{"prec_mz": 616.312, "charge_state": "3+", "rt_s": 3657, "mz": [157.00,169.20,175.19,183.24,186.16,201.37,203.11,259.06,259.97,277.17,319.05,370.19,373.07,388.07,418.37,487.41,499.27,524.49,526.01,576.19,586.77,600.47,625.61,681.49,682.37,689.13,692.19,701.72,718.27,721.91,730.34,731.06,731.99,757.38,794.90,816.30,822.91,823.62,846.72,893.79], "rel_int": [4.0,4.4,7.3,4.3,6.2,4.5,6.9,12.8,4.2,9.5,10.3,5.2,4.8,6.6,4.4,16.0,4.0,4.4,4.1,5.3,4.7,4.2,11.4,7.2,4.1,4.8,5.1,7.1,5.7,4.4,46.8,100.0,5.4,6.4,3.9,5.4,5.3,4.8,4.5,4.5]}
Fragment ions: y11(2+) 625.61; y13(2+) +PI 730.34; y13(3+) 487.41; y15(2+) +GQ 822.91; b2 +SD 203.11; b4 +GQ 388.07; b4-H2O 370.19
Proposed sequence: SDGQPITAGDRFWLGAR (90%)
Chemical formula: C81H123N25O25
Calculated mass: 1845.9122 Da
Cleavages seen: 3 of 16
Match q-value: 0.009
Source protein: Gamma carbonic anhydrase family protein (KEC54_08705, A0A2N9AUV5)
Protein positions: 49-65
Organism: Methylorubrum extorquens
Measured neutral mass: 1845.914 Da

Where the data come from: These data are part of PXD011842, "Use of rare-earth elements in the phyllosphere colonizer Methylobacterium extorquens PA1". Taxonomy: Methylorubrum extorquens PA1. Conditions of this sample: strain: PA1; material: bacterial cells. Digested with trypsin. Instrument: Orbitrap Fusion; fragmentation: HCD. Expect fragment mass errors of up to 0.5 m/z.